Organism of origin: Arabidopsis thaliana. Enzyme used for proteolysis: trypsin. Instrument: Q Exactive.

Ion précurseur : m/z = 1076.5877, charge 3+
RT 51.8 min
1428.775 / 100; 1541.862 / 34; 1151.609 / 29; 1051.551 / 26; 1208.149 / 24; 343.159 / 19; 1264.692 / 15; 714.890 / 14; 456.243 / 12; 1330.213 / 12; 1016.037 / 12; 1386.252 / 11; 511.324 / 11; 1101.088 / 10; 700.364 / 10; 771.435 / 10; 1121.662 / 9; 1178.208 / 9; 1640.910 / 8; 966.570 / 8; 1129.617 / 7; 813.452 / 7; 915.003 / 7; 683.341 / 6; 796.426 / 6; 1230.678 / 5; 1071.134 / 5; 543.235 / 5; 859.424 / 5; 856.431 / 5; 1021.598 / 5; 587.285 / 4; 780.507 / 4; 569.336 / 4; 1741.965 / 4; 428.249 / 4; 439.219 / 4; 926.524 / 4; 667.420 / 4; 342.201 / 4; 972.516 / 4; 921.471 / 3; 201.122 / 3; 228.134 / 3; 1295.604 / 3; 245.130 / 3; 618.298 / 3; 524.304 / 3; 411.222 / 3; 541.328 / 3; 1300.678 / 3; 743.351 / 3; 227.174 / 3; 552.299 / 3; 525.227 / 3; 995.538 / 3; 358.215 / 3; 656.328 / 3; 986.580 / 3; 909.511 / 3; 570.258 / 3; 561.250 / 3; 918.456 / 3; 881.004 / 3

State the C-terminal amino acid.
K = lysine.

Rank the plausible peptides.
* LNDLLMLLTVASDSTVLPTTYGELRPPLGK	99%

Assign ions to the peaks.
201.122 [int. TV]; 227.174 [int. LL]; 228.134 [b2]; 245.130 [int. LM]; 342.201 [int. DLL]; 343.159 [b3]; 358.215 [int. LLM]; 428.249 [a4]; 439.219 [b4-NH3]; 456.243 [b4]; 511.324 [y5]; 552.299 [b5-NH3]; 667.420 [y6]; 683.341 [b6-NH3]; 700.364 [b6]; 714.890 [y13^2+]; 771.435 [y14^2+]; 780.507 [y7]; 796.426 [b7-NH3]; 813.452 [b7]; 909.511 [b8-NH3]; 915.003 [y17^2+]; 926.524 [b8]; 966.570 [y9]; 972.516 [y18^2+]; 1016.037 [y19^2+]; 1051.551 [y20^2+]; 1101.088 [y21^2+]; 1129.617 [y10]; 1151.609 [y22^2+]; 1208.149 [y23^2+]; 1230.678 [y11]; 1264.692 [y24^2+]; 1330.213 [y25^2+]; 1428.775 [y13]; 1541.862 [y14]; 1640.910 [y15]; 1741.965 [y16]

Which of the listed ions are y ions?
y5, y6, y7, y9, y10, y11, y13, y14, y15, y16, y17, y18, y19, y20, y21, y22, y23, y24 and y25.

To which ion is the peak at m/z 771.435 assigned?
The peak at m/z 771.435 is assigned to y14^2+, which represents the last 14 residues (LPTTYGELRPPLGK), charge 2+.

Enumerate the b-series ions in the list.
b2, b3, b4, b6, b7 and b8.

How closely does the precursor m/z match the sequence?
The calculated m/z comes out at 1076.5914, for an error of -3.4 ppm.